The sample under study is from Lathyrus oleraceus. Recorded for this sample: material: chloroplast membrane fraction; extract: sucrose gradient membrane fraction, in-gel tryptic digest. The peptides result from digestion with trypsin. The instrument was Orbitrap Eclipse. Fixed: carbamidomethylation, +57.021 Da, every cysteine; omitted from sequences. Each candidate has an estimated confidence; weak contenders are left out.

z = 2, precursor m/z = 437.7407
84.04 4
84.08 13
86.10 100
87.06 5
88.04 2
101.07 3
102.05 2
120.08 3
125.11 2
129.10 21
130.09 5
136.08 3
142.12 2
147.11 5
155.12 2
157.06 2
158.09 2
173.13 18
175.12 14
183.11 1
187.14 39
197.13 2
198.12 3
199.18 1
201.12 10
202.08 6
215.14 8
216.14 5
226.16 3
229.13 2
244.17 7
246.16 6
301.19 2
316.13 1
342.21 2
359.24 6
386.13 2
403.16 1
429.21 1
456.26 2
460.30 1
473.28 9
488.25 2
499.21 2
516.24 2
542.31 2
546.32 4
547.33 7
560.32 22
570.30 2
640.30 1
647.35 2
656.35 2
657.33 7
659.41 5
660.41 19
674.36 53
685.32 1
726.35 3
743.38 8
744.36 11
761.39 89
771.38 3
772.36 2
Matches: {"ISNSNLAR": "secure"}
Chemical formula: C35H63N13O13; Theoretical neutral mass: 873.4668 Da; Bonds covered: 7 of 7; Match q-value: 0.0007; Precursor neutral mass: 873.467 Da; Order taken from the database: none
What each peak is:
84.04 4 ?
84.08 13 ?
86.10 100 imm. L/I
87.06 5 imm. N
88.04 2 ?
101.07 3 ?
102.05 2 ?
120.08 3 ?
125.11 2 ?
129.10 21 ?
130.09 5 ?
136.08 3 ?
142.12 2 ?
147.11 5 ?
155.12 2 ?
157.06 2 ?
158.09 2 y1-NH3
173.13 18 a2
175.12 14 y1
183.11 1 b2-H2O
187.14 39 ?
197.13 2 ?
198.12 3 ?
199.18 1 ?
201.12 10 b2
202.08 6 int SN
215.14 8 ?
216.14 5 ?
226.16 3 ?
229.13 2 y2-NH3
244.17 7 ?
246.16 6 y2
301.19 2 ?
316.13 1 int NSN
342.21 2 y3-NH3
359.24 6 y3
386.13 2 ?
403.16 1 int SNSN
429.21 1 int NSNL
456.26 2 y4-NH3
460.30 1 ?
473.28 9 y4
488.25 2 a5
499.21 2 b5-NH3
516.24 2 b5
542.31 2 y5-H2O
546.32 4 ?
547.33 7 ?
560.32 22 y5
570.30 2 ?
640.30 1 ?
647.35 2 ?
656.35 2 y6-H2O
657.33 7 y6-NH3
659.41 5 ?
660.41 19 ?
674.36 53 y6
685.32 1 ?
726.35 3 ?
743.38 8 y7-H2O
744.36 11 y7-NH3
761.39 89 y7
771.38 3 ?
772.36 2 ?